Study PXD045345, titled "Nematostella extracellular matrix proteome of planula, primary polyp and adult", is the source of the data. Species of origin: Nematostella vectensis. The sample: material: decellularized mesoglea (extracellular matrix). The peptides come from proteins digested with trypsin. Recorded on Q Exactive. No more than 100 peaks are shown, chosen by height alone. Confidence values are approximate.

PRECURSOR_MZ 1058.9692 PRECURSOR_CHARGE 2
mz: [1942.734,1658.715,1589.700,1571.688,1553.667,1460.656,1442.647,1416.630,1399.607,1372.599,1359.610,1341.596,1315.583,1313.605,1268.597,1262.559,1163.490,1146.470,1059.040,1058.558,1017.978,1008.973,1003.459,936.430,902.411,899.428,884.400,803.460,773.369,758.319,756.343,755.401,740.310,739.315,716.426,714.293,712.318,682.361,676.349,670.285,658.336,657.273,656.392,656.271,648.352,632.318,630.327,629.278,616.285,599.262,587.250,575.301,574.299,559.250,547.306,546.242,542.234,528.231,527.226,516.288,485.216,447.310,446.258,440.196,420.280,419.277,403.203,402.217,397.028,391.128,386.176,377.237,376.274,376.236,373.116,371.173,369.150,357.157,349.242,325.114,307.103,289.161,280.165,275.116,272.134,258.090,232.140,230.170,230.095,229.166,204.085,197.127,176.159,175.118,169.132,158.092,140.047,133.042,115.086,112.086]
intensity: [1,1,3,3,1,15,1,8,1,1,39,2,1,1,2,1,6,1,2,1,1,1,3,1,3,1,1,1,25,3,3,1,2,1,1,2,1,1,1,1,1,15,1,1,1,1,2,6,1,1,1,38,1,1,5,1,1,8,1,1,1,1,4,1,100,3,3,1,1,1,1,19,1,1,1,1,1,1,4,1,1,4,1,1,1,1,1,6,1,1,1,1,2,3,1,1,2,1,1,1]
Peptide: (tmt)-FC(triox)ETPVC(cam)TEPC(cam)LNGGR
Confidence: strong
Other candidates: none in contention
PTMs: a TMT 6/10/11-plex tag on the N-terminus, trioxidation on C2, carbamidomethylation on C7 and carbamidomethylation on C11 | Chemical formula: C83[13C]4H138N23[15N]O31S3 | Error: +0.6 ppm | Intensity explained: 50% | Backbone bonds with an ion: 14 of 15 | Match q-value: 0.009 | From protein: EGF-like domain-containing protein (NEMVEDRAFT_v1g24372, A7SBY7)
Explained peaks:
m/z 112.09: imm(R-NH3)
m/z 133.04: imm(C(cam))
m/z 158.09: y1-NH3
m/z 169.13: int. PV-CO
m/z 175.12: y1
m/z 197.13: int. PV
m/z 230.10: int. PC(cam)-CO
m/z 230.17: whole tag
m/z 232.14: y2
m/z 258.09: int. PC(cam)
m/z 272.13: y3-NH3
m/z 289.16: y3
m/z 349.24: a1
m/z 357.16: int. PVC(cam)
m/z 371.17: int. PC(cam)L
m/z 373.12: int. C(cam)TE-H2O
m/z 377.24: b1
m/z 386.18: y4-NH3
m/z 391.13: int. C(cam)TE
m/z 403.20: y4
m/z 485.22: int. PC(cam)LN
m/z 516.29: y5
m/z 528.23: b2
m/z 542.23: int. PC(cam)LNG
m/z 587.25: int. PVC(cam)TE
m/z 599.26: int. PC(cam)LNGG
m/z 629.28: a3
m/z 657.27: b3
m/z 740.31: b4-H2O
m/z 756.34: y7-NH3
m/z 758.32: b4
m/z 773.37: y7
m/z 884.40: y8-H2O
m/z 902.41: y8
m/z 936.43: b6-H2O
m/z 1003.46: y9
m/z 1146.47: y10-NH3
m/z 1163.49: y10
m/z 1262.56: y11
m/z 1341.60: y12-H2O
m/z 1359.61: y12
m/z 1442.65: y13-H2O
m/z 1460.66: y13
m/z 1571.69: y14-H2O
m/z 1589.70: y14